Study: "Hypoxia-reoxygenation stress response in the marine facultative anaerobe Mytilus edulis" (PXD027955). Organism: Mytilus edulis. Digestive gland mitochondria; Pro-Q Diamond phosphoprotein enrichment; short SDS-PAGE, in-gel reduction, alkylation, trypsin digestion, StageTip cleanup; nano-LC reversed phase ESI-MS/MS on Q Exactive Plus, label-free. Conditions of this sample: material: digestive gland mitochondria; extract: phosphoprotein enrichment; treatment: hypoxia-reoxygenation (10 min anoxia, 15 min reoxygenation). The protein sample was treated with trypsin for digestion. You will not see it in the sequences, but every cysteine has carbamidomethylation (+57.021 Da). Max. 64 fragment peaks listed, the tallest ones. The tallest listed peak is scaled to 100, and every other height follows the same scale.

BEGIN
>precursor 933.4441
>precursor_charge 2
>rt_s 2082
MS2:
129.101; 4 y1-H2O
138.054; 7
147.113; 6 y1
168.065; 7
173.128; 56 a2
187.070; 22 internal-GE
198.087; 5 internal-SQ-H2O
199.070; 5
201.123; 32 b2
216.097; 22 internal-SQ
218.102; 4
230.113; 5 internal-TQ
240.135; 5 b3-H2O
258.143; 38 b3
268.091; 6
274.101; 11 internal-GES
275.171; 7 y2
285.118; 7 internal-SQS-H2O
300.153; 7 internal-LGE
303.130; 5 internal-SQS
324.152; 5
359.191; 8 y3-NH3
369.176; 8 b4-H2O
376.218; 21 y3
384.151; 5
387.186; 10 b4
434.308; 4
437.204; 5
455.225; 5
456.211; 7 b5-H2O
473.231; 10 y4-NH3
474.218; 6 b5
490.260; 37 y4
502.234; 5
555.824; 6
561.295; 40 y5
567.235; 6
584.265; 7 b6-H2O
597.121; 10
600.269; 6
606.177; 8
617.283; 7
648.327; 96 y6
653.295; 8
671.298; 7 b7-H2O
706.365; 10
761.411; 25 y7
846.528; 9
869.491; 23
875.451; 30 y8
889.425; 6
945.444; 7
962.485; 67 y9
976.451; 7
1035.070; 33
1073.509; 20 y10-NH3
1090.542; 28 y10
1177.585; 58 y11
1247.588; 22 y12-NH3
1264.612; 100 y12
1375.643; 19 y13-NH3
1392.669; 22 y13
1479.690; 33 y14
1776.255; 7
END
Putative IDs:
  SLGESQSSQSNLSANTQK, near certain, 99%
Formula: C73H124N24O33
Cleavages seen: 16 of 17
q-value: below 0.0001
From protein: DAB2 (MEDL_3082, A0A8S3PY17)
Measured neutral mass: 1864.874 Da
Order taken from the database: S1-L2